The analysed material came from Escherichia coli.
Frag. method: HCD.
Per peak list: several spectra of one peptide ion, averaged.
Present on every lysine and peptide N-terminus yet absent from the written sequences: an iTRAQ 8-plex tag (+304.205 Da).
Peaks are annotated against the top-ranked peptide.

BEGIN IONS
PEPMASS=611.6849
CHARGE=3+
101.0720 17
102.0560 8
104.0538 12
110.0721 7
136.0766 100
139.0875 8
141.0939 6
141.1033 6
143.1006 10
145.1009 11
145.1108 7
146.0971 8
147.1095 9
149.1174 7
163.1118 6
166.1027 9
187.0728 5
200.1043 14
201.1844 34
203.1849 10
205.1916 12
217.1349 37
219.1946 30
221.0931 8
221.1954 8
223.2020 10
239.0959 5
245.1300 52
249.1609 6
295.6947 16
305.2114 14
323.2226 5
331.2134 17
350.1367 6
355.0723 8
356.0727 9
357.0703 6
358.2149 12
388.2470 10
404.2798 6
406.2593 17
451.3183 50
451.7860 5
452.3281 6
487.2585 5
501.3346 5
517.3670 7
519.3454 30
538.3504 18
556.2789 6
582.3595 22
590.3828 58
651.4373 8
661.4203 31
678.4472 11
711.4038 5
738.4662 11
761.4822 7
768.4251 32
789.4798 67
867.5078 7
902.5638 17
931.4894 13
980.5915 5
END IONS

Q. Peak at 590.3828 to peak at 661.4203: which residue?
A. Subtraction gives 71.0375, which matches the residue mass of alanine (A) (71.0371).

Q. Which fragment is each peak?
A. 451.3183 [y1]; 582.3595 [y2]; 711.4038 [y3]; 768.4251 [y4]; 931.4894 [y5]; 406.2593 [b1]; 519.3454 [b2]; 590.3828 [b3]; 661.4203 [b4]; 789.4798 [b5]; 902.5638 [b6]; 501.3346 [b2-H2O]; 761.4822 [a5]; 187.0728 [GE internal]; 200.1043 [AQ internal]; 221.0931 [YG internal]; 350.1367 [YGE internal]; 101.0720 [immonium Q]; 102.0560 [immonium E]; 104.0538 [immonium M]; 136.0766 [immonium Y]; 305.2114 [tag ion]; 452.3281 [y1 13C]

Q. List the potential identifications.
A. TLAAQLYGEMK
ID confidence: 0.99

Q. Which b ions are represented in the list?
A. b1, b2, b3, b4, b5 and b6.